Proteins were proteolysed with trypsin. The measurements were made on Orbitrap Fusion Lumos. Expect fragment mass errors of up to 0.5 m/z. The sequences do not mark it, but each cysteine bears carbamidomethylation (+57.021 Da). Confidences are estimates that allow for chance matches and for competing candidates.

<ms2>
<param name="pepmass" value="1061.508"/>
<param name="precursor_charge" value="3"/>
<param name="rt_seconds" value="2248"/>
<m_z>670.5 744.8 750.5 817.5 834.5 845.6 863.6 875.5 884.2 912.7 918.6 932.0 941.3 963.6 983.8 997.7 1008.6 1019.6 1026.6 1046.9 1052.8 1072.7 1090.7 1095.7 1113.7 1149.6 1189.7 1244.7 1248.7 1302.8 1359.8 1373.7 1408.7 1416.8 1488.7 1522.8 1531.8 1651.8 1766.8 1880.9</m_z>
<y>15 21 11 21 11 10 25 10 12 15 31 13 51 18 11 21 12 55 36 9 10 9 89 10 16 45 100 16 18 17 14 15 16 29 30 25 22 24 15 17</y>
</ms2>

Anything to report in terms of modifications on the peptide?
No, nothing to report.

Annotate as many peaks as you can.
y6	670.5
y7	817.5
y8	918.6
y9	1019.6
y10	1090.7
y11	1189.7
y12	1302.8
y13	1359.8
y14	1416.8
y15	1531.8
b6	750.5
b7	863.6
b8	1026.6
b9	1113.7
b10	1244.7
b11	1373.7
b12	1488.7
b12(2+)	744.8
b13	1651.8
b14	1766.8
b14(2+)	884.2
b15(2+)	912.7
b16	1880.9
b16(2+)	941.3
b17(2+)	997.7
b18(2+)	1046.9
y10-H2O	1072.7
b7-H2O	845.6
b8-H2O	1008.6
b9-H2O	1095.7
b16-H2O(2+)	932.0

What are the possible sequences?
1. EHLRDVLYSMEDYDGGIVATTFSSHIAR | firm, 98%

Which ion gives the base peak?
For m/z 1189.7, the assignment is y11: the last 11 residues (VATTFSSHIAR), charge 1+.

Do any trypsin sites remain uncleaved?
1 (after R4).

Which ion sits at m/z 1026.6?
The peak at m/z 1026.6 is the ion b8, which here means the first 8 residues (EHLRDVLY), charge 1+.